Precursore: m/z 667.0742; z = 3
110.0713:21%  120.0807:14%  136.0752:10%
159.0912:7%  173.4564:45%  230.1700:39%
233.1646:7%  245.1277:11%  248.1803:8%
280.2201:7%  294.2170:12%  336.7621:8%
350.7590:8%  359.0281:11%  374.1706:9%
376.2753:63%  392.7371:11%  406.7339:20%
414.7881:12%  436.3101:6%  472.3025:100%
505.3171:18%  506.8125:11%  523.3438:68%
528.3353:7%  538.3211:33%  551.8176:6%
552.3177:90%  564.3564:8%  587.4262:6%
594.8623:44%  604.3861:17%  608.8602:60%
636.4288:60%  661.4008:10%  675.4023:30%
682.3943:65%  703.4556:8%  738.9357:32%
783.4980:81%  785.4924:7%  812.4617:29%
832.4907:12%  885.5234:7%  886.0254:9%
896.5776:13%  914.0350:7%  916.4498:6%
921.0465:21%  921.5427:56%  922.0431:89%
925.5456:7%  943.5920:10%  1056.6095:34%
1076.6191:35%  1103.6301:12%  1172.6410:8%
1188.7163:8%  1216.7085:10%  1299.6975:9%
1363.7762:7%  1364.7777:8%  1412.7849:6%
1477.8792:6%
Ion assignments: immonium F (120.0807), whole tag (230.1700), b1++ (294.2170), b2++ (350.7590), y1 (376.2753), b3++ (414.7881), b4++ (472.3025), y2 (523.3438), b5++ (552.3177), b1 (587.4262), b6++ (608.8602), y3 (636.4288), parent-NH3+++ (661.4008), b7++ (682.3943), b8++ (738.9357), y4 (783.4980), b9++ (812.4617), y5 (896.5776), b4 (943.5920), y6 (1056.6095), b5 (1103.6301), a6 (1188.7163), b6 (1216.7085), y8 (1299.6975), b7 (1363.7762), b7 M+1 (1364.7777), y9 (1412.7849)
Call: [+229.1629]-K[+229.1629]IQDC[+57.0215]IFLFK[+229.1629]
Certainty: confident, 99%
PTMs: a TMT 6/10/11-plex tag on the N-terminus, a TMT 6/10/11-plex tag on K1, carbamidomethylation on C5 and a TMT 6/10/11-plex tag on K10
Chemical formula: C86[13C]12H158N17[15N]3O21S
Mass error: +3.1 ppm
Explained intensity: 58%
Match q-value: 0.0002
Organism: Homo sapiens
Observed mass: 1998.201 Da

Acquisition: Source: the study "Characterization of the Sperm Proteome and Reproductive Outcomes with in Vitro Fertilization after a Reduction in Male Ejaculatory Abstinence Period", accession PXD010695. The analysed material came from Homo sapiens. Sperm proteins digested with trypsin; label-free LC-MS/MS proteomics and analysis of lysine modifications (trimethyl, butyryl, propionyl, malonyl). The sample: material: sperm from semen; clinical group: normal. Protease for the digest: trypsin. Fragment spectra were generated by HCD and measured on Orbitrap Fusion.